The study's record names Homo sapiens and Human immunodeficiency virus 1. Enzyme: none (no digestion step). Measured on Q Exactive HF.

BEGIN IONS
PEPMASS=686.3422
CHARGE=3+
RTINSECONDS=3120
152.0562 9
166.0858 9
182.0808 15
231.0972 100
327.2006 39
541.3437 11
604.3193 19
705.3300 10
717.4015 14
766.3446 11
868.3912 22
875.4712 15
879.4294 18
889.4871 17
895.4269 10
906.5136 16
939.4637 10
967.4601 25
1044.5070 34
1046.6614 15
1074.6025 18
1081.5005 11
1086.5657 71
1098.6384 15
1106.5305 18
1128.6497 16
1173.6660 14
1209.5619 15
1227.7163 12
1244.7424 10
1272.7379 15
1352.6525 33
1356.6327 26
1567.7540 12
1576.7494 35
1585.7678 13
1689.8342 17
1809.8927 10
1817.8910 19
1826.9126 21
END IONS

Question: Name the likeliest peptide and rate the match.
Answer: EQRQYYVNQFKTIQPD (0.99)

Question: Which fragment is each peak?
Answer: 231.0972 = y(2) | 705.3300 = b(5) | 868.3912 = b(6) | 939.4637 = a(7) | 967.4601 = b(7) | 1081.5005 = b(8) | 1209.5619 = b(9) | 1356.6327 = b(10) | 1567.7540 = b(12)-H2O | 1585.7678 = b(12) | 1809.8927 = b(14)-NH3 | 1826.9126 = b(14)

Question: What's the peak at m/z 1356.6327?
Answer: That peak, m/z 1356.6327, is b(10): the first 10 residues (EQRQYYVNQF), charge 1+.

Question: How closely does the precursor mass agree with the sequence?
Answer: The error is +1.6 ppm, given a calculated m/z of 686.3411.

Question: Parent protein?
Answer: RalBP1-associated Eps domain-containing protein 1 (REPS1, Q96D71, Homo sapiens), residues 284 to 299.

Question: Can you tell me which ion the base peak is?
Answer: The ion observed at m/z 231.0972 is y(2). It represents the last 2 residues (PD), charge 1+.